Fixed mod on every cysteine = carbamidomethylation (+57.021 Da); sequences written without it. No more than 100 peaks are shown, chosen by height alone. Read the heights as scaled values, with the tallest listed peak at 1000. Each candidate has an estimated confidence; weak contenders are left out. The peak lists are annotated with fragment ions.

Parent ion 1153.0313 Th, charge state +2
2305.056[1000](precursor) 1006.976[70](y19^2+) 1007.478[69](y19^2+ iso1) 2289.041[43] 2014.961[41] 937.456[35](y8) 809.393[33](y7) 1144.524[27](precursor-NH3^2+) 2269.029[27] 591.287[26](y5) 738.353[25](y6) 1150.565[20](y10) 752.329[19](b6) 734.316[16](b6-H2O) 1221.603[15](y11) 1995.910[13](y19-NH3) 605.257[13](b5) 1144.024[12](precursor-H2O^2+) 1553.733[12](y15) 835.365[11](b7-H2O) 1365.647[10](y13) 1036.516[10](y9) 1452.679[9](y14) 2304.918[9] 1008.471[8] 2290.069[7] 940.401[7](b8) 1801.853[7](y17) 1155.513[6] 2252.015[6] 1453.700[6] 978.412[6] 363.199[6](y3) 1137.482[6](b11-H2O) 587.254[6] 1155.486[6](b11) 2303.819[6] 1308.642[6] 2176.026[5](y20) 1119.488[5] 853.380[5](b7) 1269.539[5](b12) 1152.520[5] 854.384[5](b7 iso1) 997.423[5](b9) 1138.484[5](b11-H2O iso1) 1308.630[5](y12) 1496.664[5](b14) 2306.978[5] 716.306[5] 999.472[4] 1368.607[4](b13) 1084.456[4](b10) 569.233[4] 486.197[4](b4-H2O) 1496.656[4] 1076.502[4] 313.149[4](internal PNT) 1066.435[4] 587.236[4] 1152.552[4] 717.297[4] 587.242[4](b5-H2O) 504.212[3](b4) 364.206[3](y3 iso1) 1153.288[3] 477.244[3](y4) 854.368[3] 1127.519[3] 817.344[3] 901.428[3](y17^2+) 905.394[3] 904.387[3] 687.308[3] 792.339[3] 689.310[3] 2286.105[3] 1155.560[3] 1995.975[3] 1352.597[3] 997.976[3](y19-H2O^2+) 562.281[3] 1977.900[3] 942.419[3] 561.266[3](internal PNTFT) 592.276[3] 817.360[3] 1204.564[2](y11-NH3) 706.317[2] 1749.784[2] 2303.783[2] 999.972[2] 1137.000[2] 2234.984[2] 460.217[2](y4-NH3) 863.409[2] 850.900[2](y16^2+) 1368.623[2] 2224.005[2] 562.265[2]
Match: EYPNTFTSGSANVQAFNNSTR
Confidence: confident
Close rivals: none found
Theoretical neutral mass: 2304.0407 Da
Explained intensity: 84%
Bond coverage: 17 of 20
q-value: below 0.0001
Neutral mass: 2304.048 Da
Stretches of unproven order: P3-N4, S19-R21

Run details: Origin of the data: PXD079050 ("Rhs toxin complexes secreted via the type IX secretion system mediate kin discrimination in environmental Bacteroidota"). Derived from Chryseobacterium nematophagum. The sample: material: culture supernatant (secreted proteins); time: overnight culture; extract: TCA precipitation. Protease: trypsin. These spectra were measured on timsTOF HT.